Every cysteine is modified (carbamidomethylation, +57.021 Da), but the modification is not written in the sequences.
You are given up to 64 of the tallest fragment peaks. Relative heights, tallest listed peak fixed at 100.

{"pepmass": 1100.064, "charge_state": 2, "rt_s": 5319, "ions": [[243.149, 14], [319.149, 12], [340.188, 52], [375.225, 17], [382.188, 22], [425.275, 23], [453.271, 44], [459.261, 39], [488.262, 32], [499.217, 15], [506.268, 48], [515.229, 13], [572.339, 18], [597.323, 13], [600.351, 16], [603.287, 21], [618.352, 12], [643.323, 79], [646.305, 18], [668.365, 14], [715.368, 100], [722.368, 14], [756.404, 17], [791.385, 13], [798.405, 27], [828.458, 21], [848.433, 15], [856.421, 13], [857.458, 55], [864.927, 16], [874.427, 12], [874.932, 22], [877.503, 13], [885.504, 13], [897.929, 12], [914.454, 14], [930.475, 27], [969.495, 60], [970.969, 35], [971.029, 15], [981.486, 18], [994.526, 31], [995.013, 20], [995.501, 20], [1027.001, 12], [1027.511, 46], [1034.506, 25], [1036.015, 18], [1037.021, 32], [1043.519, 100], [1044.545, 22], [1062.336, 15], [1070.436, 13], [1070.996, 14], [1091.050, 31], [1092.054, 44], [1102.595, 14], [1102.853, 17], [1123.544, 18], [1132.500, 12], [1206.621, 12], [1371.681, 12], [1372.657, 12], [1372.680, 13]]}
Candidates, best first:
  IPEIFDLTFEHTLHMIDK, 0.99
PTMs: none
Formula: C102H155N23O29S
Theoretical neutral mass: 2198.1082 Da
Bonds covered: 16 of 17
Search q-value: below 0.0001
Precursor neutral mass: 2198.113 Da
Residues the ladder does not order: T8-F9
Fragment assignments: 1043.519 -> y17^2; 715.368 -> b6; 643.323 -> y5; 969.495 -> b16^2; 857.458 -> y7; 340.188 -> b3; 506.268 -> y4; 453.271 -> b4; 488.262 -> y4-18; 994.526 -> y8; 1091.050 -> precursor-18^2; 930.475 -> y15^2; 1034.506 -> y17-18^2; 425.275 -> a4; 828.458 -> b7; 995.013 -> y16^2; 1123.544 -> y9; 375.225 -> y3; 756.404 -> y6; 600.351 -> b5; 864.927 -> y14-18^2; 722.368 -> b12^2; 515.229 -> int TFEH; 791.385 -> y13-18^2; 1372.680 -> y11 13C; 1027.001 -> b17^2; 1371.681 -> y11

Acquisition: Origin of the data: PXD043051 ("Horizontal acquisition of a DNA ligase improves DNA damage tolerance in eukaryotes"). The sample was taken from Adineta vaga. Cleavage enzyme: trypsin. Spectra were acquired on timsTOF Pro.